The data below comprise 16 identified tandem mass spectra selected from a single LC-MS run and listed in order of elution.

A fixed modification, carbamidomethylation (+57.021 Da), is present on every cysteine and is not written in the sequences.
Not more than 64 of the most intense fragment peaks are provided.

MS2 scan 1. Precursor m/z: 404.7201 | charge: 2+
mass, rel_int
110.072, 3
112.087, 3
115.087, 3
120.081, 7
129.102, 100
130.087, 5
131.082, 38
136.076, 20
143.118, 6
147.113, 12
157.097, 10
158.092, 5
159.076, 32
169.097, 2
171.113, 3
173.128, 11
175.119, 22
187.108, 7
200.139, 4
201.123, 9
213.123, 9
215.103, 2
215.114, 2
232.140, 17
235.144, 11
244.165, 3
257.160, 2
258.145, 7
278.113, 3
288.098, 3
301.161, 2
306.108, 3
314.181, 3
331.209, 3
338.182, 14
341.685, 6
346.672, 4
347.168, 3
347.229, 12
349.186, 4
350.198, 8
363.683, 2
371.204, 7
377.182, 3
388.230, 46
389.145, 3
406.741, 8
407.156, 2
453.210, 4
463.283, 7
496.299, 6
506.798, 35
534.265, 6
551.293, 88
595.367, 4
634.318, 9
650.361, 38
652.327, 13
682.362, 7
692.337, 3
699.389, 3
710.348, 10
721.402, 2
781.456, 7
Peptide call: SAVYGGVR
Reliability: probable, 95%
Other possibilities: none in contention
Matched intensity: 62% | Measured neutral mass: 807.426 Da
Fragment annotation:
- 175.119: y1
- 331.209: y3
- 388.230: y4
- 551.293: y5
- 650.361: y6
- 721.402: y7
- 159.076: b2
- 258.145: b3
- 634.318: b7
- 158.092: y1-NH3
- 257.160: y2-NH3
- 314.181: y3-NH3
- 371.204: y4-NH3
- 534.265: y5-NH3
- 131.082: a2
- 129.102: GV-CO internal
- 143.118: AV-CO internal
- 157.097: GV internal
- 171.113: AV internal
- 278.113: YGG internal
- 377.182: VYGG internal
- 112.087: R-NH3 immonium
- 136.076: Y immonium

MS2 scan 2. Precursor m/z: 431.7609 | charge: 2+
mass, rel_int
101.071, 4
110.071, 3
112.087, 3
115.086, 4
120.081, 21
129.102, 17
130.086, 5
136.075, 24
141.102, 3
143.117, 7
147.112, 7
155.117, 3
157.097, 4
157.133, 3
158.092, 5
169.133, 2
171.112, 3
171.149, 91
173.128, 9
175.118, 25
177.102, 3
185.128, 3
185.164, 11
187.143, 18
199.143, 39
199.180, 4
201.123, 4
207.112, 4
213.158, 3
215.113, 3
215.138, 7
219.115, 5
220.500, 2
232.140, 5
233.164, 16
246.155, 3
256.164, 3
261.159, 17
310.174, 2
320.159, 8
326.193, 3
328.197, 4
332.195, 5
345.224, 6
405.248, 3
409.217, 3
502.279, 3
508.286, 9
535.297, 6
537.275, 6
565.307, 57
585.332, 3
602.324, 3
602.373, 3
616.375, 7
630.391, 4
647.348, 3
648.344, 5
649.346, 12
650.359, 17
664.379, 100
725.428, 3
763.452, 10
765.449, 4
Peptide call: VVVGYIGR
Reliability: confident, 99%
Other possibilities: none in contention
Matched intensity: 61% | Measured neutral mass: 861.507 Da
Fragment annotation:
- 175.118: y1
- 232.140: y2
- 345.224: y3
- 508.286: y4
- 565.307: y5
- 664.379: y6
- 199.143: b2
- 158.092: y1-NH3
- 215.113: y2-NH3
- 328.197: y3-NH3
- 647.348: y6-NH3
- 171.149: a2
- 129.102: VG-CO internal
- 143.117: IG-CO internal
- 157.097: VG internal
- 171.112: IG internal
- 256.164: VVG internal
- 320.159: VGY internal
- 112.087: R-NH3 immonium
- 136.075: Y immonium

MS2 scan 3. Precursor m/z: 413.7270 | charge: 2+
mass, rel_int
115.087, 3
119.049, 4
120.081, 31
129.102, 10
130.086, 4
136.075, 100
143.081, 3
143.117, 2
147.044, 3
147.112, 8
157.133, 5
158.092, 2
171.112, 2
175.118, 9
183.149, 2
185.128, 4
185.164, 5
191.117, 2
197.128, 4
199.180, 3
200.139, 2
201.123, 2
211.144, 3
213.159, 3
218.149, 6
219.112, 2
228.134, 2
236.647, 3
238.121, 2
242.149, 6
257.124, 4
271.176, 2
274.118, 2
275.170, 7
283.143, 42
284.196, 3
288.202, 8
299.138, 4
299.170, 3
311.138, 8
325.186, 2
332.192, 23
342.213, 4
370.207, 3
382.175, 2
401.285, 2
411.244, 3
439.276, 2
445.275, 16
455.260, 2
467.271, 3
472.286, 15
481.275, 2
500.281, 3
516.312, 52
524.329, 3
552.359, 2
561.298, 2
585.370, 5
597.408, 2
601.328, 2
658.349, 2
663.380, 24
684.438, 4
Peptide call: YFALGGAK
Reliability: confident, 98%
Other possibilities: none in contention
Matched intensity: 73% | Measured neutral mass: 825.439 Da
Fragment annotation:
- 147.112: y1
- 218.149: y2
- 275.170: y3
- 332.192: y4
- 445.275: y5
- 516.312: y6
- 663.380: y7
- 311.138: b2
- 382.175: b3
- 129.102: y1-H2O
- 130.086: y1-NH3
- 200.139: y2-H2O
- 201.123: y2-NH3
- 283.143: a2
- 143.117: LG-CO internal
- 157.133: AL-CO internal
- 171.112: LG internal
- 185.128: AL internal
- 191.117: FA-CO internal
- 219.112: FA internal
- 228.134: LGG internal
- 242.149: ALG internal
- 299.170: ALGG internal
- 120.081: F immonium
- 136.075: Y immonium

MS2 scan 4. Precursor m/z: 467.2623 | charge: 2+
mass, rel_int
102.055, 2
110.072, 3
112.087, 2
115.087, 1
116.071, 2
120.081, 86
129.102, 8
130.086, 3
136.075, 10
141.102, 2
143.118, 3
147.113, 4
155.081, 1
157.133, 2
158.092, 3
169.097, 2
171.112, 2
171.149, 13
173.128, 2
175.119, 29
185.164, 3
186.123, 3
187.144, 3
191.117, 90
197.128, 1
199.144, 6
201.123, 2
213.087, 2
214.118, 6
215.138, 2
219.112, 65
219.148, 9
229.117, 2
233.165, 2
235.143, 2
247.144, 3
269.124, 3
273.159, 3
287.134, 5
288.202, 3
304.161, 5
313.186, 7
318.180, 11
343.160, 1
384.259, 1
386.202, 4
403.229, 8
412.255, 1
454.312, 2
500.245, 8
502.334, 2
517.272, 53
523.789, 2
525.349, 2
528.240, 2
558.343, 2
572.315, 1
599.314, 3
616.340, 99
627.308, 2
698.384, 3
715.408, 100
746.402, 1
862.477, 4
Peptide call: AFVVNVER
Reliability: confident, 99%
Other possibilities: none in contention
Matched intensity: 88% | Measured neutral mass: 932.510 Da
Fragment annotation:
- 175.119: y1
- 304.161: y2
- 403.229: y3
- 517.272: y4
- 616.340: y5
- 715.408: y6
- 862.477: y7
- 219.112: b2
- 318.180: b3
- 158.092: y1-NH3
- 287.134: y2-NH3
- 386.202: y3-NH3
- 500.245: y4-NH3
- 599.314: y5-NH3
- 698.384: y6-NH3
- 191.117: a2
- 171.149: VV-CO internal
- 186.123: VN-CO internal
- 199.144: VV internal
- 201.123: VE-CO internal
- 214.118: VN internal
- 219.148: FV-CO internal
- 229.117: VE internal
- 247.144: FV internal
- 313.186: VVN internal
- 343.160: NVE internal
- 412.255: VVNV internal
- 102.055: E immonium
- 112.087: R-NH3 immonium
- 120.081: F immonium

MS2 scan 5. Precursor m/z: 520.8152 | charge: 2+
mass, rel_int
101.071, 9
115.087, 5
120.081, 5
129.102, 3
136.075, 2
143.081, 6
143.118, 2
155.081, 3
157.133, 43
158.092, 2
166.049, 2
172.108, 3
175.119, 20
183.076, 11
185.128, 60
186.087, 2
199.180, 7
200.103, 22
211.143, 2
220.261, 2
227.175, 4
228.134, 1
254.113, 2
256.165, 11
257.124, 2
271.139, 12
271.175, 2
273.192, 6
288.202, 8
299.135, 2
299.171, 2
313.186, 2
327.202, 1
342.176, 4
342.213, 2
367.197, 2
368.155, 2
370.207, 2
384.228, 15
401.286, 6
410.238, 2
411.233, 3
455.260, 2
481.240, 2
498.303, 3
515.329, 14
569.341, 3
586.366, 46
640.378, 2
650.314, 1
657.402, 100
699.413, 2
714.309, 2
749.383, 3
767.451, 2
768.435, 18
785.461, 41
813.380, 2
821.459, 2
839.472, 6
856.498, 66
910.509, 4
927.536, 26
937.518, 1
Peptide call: LAAQAANLLR
Reliability: confident, 99%
Other possibilities: none in contention
Matched intensity: 87% | Measured neutral mass: 1039.616 Da
Fragment annotation:
- 175.119: y1
- 288.202: y2
- 401.286: y3
- 515.329: y4
- 586.366: y5
- 657.402: y6
- 785.461: y7
- 856.498: y8
- 927.536: y9
- 185.128: b2
- 256.165: b3
- 455.260: b5
- 158.092: y1-NH3
- 271.175: y2-NH3
- 498.303: y4-NH3
- 569.341: y5-NH3
- 640.378: y6-NH3
- 768.435: y7-NH3
- 839.472: y8-NH3
- 910.509: y9-NH3
- 367.197: b4-NH3
- 157.133: a2
- 115.087: AA-CO internal
- 143.081: AA internal
- 172.108: AQ-CO internal
- 186.087: AN internal
- 199.180: LL-CO internal
- 200.103: AQ internal
- 227.175: LL internal
- 228.134: NL internal
- 257.124: AAN internal
- 271.139: AAQ internal
- 299.171: ANL internal
- 342.176: AAQA internal
- 370.207: AANL internal
- 101.071: Q immonium

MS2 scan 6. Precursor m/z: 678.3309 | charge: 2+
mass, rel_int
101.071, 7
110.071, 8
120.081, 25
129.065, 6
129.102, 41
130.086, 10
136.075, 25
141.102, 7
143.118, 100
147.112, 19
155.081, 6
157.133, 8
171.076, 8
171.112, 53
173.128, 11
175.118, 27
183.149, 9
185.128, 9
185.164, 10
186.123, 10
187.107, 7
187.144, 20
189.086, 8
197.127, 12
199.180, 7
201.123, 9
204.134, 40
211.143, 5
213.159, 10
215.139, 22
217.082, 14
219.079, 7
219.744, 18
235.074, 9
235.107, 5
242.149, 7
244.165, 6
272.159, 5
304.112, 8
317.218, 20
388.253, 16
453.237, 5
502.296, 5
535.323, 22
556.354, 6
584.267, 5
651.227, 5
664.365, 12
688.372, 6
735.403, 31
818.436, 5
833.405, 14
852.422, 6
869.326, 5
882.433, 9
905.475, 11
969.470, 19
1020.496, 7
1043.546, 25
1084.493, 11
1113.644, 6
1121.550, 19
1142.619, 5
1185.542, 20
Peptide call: AVTDSM(+15.99)AEFALGK
Reliability: confident, 99%
Other possibilities: none in contention
Matched intensity: 67% | Measured neutral mass: 1354.647 Da
Fragment annotation:
- 147.112: y1
- 204.134: y2
- 317.218: y3
- 388.253: y4
- 535.323: y5
- 664.365: y6
- 735.403: y7
- 882.433: y8
- 969.470: y9
- 1084.493: y10
- 1185.542: y11
- 171.112: b2
- 272.159: b3
- 129.102: y1-H2O
- 130.086: y1-NH3
- 186.123: y2-H2O
- 187.107: y2-NH3
- 818.436: y8-CH4SO
- 905.475: y9-CH4SO
- 1020.496: y10-CH4SO
- 1121.550: y11-CH4SO
- 584.267: y11-H2O²⁺
- 143.118: a2
- 244.165: a3
- 157.133: AL-CO internal
- 173.128: VT-CO internal
- 185.128: AL internal
- 189.086: TD-CO internal
- 201.123: VT internal
- 217.082: TD internal
- 219.079: M(+15.99)A internal
- 235.074: SM(+15.99) internal
- 242.149: ALG internal
- 304.112: TDS internal
- 120.081: F immonium

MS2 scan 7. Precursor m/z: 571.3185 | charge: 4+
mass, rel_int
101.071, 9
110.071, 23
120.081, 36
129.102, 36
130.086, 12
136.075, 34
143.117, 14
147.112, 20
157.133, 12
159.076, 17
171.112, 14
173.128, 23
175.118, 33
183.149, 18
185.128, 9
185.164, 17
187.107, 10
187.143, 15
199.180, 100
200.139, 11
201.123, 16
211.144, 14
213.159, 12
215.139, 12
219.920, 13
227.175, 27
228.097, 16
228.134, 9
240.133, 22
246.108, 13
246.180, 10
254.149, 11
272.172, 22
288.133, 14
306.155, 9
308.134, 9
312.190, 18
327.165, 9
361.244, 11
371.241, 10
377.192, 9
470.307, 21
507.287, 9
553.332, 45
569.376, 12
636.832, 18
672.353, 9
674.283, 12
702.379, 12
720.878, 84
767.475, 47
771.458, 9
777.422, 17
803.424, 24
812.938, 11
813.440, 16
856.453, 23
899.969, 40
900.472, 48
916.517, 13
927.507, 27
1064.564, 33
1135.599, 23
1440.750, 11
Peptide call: LLGTVSSALPAHAHCPTVVVPR
Reliability: confident, 99%
Other possibilities: none in contention
Matched intensity: 69% | Measured neutral mass: 2281.245 Da
Fragment annotation:
- 175.118: y1
- 272.172: y2
- 371.241: y3
- 470.307: y4
- 569.376: y5
- 767.475: y7
- 927.507: y8
- 1064.564: y9
- 1135.599: y10
- 636.832: y11²⁺
- 672.353: y12²⁺
- 1440.750: y13
- 720.878: y13²⁺
- 777.422: y14²⁺
- 812.938: y15²⁺
- 856.453: y16²⁺
- 899.969: y17²⁺
- 227.175: b2
- 553.332: b6-H2O
- 199.180: a2
- 143.117: LG-CO internal
- 157.133: AL-CO internal
- 159.076: GT internal
- 171.112: LG internal
- 173.128: TV-CO internal
- 183.149: LP-CO internal
- 185.128: AL internal
- 187.107: VS internal
- 201.123: TV internal
- 211.144: LP internal
- 228.097: SSA-H2O internal
- 246.108: SSA internal
- 306.155: PAH internal
- 377.192: PAHA internal
- 674.283: PAHAHC internal
- 110.071: H immonium
- 813.440: y15²⁺ isotope
- 900.472: y17²⁺ isotope

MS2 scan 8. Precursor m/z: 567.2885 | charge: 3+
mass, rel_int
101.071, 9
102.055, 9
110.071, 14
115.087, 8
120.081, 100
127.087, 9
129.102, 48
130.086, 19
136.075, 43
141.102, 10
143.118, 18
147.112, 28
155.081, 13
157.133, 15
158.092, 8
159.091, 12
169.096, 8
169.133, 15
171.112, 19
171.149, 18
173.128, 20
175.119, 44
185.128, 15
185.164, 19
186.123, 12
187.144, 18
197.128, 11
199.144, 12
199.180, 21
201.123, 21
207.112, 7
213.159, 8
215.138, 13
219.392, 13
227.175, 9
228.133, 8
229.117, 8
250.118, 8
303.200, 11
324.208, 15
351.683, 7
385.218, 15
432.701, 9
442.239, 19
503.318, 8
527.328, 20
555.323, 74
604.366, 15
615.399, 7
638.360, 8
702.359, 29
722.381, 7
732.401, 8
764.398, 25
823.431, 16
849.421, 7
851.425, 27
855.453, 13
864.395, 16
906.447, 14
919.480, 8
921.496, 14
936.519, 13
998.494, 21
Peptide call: RIDGIM(+15.99)FSCTSLGVK
Reliability: confident, 99%
Other possibilities: none in contention
Matched intensity: 44% | Measured neutral mass: 1698.844 Da
Fragment annotation:
- 147.112: y1
- 303.200: y3
- 503.318: y5
- 604.366: y6
- 764.398: y7
- 851.425: y8
- 998.494: y9
- 385.218: b3
- 442.239: b4
- 555.323: b5
- 702.359: b6
- 351.683: b6²⁺
- 849.421: b7
- 129.102: y1-H2O
- 130.086: y1-NH3
- 127.087: b2-NH3²⁺
- 638.360: b6-CH4SO
- 527.328: a5
- 120.081: F immonium

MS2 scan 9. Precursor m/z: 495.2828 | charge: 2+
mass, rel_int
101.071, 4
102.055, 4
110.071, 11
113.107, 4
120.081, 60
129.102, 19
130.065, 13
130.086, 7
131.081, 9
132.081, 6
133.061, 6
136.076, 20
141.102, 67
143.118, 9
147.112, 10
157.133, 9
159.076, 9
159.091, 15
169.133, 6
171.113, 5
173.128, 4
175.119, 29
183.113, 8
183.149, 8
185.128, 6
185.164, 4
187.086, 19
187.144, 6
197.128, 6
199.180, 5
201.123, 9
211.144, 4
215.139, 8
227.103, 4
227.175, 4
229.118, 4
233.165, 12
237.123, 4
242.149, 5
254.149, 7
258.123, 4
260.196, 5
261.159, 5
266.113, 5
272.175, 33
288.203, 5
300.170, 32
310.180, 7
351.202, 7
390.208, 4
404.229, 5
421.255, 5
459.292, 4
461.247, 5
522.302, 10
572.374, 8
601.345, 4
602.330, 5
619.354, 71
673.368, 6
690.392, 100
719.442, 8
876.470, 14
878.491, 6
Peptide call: LWAPTFVR
Reliability: probable, 95%
Other possibilities: none in contention
Matched intensity: 49% | Measured neutral mass: 988.551 Da
Fragment annotation:
- 175.119: y1
- 421.255: y3
- 522.302: y4
- 619.354: y5
- 310.180: y5²⁺
- 690.392: y6
- 876.470: y7
- 300.170: b2
- 404.229: y3-NH3
- 601.345: y5-H2O
- 602.330: y5-NH3
- 673.368: y6-NH3
- 272.175: a2
- 258.123: WA internal
- 120.081: F immonium
- 159.091: W immonium

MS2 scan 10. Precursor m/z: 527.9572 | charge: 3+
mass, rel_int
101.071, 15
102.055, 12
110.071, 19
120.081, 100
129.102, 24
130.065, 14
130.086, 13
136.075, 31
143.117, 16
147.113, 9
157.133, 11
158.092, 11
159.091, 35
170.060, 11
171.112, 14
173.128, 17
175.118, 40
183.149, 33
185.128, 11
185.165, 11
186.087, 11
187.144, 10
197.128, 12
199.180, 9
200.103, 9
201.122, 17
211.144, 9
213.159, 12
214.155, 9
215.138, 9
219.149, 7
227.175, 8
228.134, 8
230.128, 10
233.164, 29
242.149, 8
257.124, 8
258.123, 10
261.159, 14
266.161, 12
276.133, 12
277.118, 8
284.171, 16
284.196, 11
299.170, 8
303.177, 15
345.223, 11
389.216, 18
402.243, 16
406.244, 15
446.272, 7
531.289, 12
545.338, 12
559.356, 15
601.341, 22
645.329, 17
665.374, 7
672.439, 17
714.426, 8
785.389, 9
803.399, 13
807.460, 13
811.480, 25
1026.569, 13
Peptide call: WANALGGTPLAFVHK
Reliability: confident, 99%
Other possibilities: none in contention
Matched intensity: 37% | Measured neutral mass: 1580.850 Da
Fragment annotation:
- 147.113: y1
- 284.171: y2
- 601.341: y5
- 714.426: y6
- 811.480: y7
- 406.244: y7²⁺
- 1026.569: y10
- 258.123: b2
- 129.102: y1-H2O
- 130.086: y1-NH3
- 266.161: y2-H2O
- 230.128: a2
- 228.134: LGG internal
- 242.149: ALG internal
- 257.124: ANA internal
- 299.170: NAL internal
- 665.374: PLAFVH internal
- 110.071: H immonium
- 120.081: F immonium
- 159.091: W immonium

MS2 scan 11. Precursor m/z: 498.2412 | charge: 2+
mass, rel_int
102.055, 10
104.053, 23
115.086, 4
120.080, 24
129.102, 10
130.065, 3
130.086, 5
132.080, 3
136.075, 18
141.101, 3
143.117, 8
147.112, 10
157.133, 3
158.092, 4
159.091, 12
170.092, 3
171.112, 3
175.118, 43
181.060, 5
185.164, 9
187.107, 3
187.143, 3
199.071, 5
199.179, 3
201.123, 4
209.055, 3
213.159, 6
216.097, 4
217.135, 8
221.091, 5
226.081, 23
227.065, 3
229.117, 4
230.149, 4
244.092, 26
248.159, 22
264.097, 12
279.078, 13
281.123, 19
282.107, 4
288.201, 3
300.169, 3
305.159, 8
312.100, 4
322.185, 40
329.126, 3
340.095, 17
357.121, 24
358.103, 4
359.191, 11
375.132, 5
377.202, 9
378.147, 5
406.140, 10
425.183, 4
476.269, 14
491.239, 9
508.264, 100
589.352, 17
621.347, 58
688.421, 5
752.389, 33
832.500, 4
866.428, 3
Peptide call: ENMLWFR
Reliability: confident, 98%
Other possibilities: none in contention
Matched intensity: 60% | Measured neutral mass: 994.468 Da
Fragment annotation:
- 175.118: y1
- 322.185: y2
- 508.264: y3
- 621.347: y4
- 752.389: y5
- 866.428: y6
- 244.092: b2
- 375.132: b3
- 158.092: y1-NH3
- 305.159: y2-NH3
- 491.239: y3-NH3
- 226.081: b2-H2O
- 227.065: b2-NH3
- 357.121: b3-H2O
- 358.103: b3-NH3
- 102.055: a1
- 216.097: a2
- 300.169: LW internal
- 104.053: M immonium
- 120.080: F immonium
- 159.091: W immonium

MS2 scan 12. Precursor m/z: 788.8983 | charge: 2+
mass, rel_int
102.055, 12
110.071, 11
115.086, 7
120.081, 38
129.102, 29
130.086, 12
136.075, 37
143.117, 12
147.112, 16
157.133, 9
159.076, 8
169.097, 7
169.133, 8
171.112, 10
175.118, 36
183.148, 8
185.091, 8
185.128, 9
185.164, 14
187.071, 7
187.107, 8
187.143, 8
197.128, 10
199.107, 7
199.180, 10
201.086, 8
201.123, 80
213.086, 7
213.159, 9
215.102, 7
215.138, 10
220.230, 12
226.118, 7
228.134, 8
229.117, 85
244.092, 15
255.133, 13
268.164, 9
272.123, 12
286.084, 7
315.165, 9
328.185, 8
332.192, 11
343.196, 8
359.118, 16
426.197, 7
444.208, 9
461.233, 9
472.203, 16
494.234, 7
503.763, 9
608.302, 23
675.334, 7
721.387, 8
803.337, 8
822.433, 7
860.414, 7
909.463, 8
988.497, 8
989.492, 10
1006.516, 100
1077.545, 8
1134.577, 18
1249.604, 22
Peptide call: DLVDGAPSTIFENAK
Reliability: confident, 99%
Other possibilities: none in contention
Matched intensity: 67% | Measured neutral mass: 1575.782 Da
Fragment annotation:
- 147.112: y1
- 332.192: y3
- 461.233: y4
- 608.302: y5
- 721.387: y6
- 822.433: y7
- 909.463: y8
- 1006.516: y9
- 503.763: y9²⁺
- 1077.545: y10
- 1134.577: y11
- 1249.604: y12
- 229.117: b2
- 328.185: b3
- 129.102: y1-H2O
- 130.086: y1-NH3
- 315.165: y3-NH3
- 444.208: y4-NH3
- 989.492: y9-NH3
- 201.123: a2
- 169.097: AP internal
- 185.091: PS internal
- 185.164: LV-CO internal
- 187.107: VD-CO internal
- 187.143: TI-CO internal
- 197.128: TI-H2O internal
- 213.159: LV internal
- 215.102: VD internal
- 215.138: TI internal
- 226.118: GAP internal
- 244.092: EN internal
- 272.123: VDG internal
- 675.334: PSTIFE internal
- 102.055: E immonium
- 120.081: F immonium

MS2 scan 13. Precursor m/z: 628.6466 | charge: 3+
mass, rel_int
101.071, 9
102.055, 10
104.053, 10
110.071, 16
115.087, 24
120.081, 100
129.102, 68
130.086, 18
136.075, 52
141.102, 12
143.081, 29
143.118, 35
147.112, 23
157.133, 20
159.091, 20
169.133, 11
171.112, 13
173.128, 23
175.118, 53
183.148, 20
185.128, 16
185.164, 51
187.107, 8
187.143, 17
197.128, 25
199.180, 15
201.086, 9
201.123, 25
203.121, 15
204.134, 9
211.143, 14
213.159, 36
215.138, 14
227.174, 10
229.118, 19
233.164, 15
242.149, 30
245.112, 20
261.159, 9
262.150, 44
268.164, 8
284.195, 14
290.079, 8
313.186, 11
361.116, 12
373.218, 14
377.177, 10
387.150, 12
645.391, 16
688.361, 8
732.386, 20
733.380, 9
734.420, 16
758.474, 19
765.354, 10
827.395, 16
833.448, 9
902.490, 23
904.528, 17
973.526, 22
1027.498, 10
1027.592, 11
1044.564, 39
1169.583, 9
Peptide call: AAVICEAAASIAEHLDSR
Reliability: confident, 99%
Other possibilities: none in contention
Matched intensity: 19% | Measured neutral mass: 1882.918 Da
Fragment annotation:
- 175.118: y1
- 262.150: y2
- 377.177: y3
- 827.395: y7
- 1169.583: y11
- 765.354: y14²⁺
- 143.081: b2
- 242.149: b3
- 115.087: a2
- 102.055: E immonium
- 110.071: H immonium

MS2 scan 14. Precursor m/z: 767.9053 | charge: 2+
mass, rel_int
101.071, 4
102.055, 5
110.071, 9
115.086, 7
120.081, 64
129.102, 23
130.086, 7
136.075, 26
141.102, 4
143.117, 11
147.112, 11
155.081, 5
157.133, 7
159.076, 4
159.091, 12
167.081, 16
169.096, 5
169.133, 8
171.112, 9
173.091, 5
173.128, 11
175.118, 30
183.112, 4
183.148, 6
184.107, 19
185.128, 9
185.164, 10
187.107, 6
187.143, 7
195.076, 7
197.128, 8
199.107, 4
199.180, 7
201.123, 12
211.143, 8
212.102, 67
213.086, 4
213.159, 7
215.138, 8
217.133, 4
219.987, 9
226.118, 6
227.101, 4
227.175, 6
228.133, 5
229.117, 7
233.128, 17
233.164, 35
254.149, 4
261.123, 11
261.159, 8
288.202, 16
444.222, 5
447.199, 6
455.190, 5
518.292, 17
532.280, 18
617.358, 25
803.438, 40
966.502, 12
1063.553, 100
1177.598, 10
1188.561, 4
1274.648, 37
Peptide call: FIPNPYWVTELR
Reliability: confident, 99%
Other possibilities: none in contention
Matched intensity: 70% | Measured neutral mass: 1533.796 Da
Fragment annotation:
- 175.118: y1
- 288.202: y2
- 518.292: y4
- 617.358: y5
- 803.438: y6
- 966.502: y7
- 1063.553: y8
- 532.280: y8²⁺
- 1177.598: y9
- 1274.648: y10
- 261.159: b2
- 233.164: a2
- 173.128: VT-CO internal
- 183.112: VT-H2O internal
- 183.148: IP-CO internal
- 184.107: PN-CO internal
- 201.123: VT internal
- 211.143: IP internal
- 212.102: PN internal
- 233.128: PY-CO internal
- 261.123: PY internal
- 447.199: PYW internal
- 102.055: E immonium
- 120.081: F immonium
- 136.075: Y immonium
- 159.091: W immonium

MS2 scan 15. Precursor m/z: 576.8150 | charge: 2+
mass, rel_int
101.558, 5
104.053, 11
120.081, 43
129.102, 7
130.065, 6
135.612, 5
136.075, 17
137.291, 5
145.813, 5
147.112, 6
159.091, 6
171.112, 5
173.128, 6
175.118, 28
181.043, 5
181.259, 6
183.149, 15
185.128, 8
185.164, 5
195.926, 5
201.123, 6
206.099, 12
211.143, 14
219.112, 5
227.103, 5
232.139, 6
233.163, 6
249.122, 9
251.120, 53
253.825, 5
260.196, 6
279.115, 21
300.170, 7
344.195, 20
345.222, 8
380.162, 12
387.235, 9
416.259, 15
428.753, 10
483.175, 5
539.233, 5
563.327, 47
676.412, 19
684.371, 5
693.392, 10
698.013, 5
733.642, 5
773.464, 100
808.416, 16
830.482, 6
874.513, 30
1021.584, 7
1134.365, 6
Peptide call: MFTPLFALGR
Reliability: confident, 99%
Other possibilities: none in contention
Matched intensity: 69% | Measured neutral mass: 1151.615 Da
Fragment annotation:
- 175.118: y1
- 232.139: y2
- 345.222: y3
- 416.259: y4
- 563.327: y5
- 676.412: y6
- 773.464: y7
- 387.235: y7²⁺
- 874.513: y8
- 1021.584: y9
- 279.115: b2
- 380.162: b3
- 428.753: y8-H2O²⁺
- 251.120: a2
- 171.112: LG internal
- 183.149: PL-CO internal
- 185.128: AL internal
- 211.143: PL internal
- 219.112: FA internal
- 249.122: FT internal
- 104.053: M immonium
- 120.081: F immonium

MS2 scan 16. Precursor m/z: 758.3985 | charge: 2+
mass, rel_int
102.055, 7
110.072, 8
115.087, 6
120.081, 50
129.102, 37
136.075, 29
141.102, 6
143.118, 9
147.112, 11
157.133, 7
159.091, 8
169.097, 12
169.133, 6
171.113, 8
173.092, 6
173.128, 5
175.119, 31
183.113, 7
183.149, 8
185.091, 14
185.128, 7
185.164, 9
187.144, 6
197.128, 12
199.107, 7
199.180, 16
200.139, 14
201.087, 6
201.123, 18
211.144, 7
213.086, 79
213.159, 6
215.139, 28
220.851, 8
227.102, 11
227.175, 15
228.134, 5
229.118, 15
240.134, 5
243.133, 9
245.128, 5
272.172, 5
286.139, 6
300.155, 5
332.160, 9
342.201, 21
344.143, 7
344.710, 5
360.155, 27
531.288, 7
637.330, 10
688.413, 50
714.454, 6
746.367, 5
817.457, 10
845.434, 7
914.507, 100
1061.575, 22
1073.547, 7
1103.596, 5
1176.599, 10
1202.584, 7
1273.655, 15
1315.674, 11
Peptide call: EIPDFPEPGVLFR
Reliability: confident, 99%
Other possibilities: none in contention
Matched intensity: 41% | Measured neutral mass: 1514.782 Da
Fragment annotation:
- 175.119: y1
- 688.413: y6
- 344.710: y6²⁺
- 817.457: y7
- 914.507: y8
- 1061.575: y9
- 531.288: y9²⁺
- 1176.599: y10
- 1273.655: y11
- 637.330: y11²⁺
- 243.133: b2
- 102.055: a1
- 215.139: a2
- 360.155: PDF internal
- 120.081: F immonium

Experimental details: Recorded for this sample: organism: Homo sapiens; material: ancient dental calculus; protein fraction: insoluble (GuHCl). Cleavage enzyme: trypsin.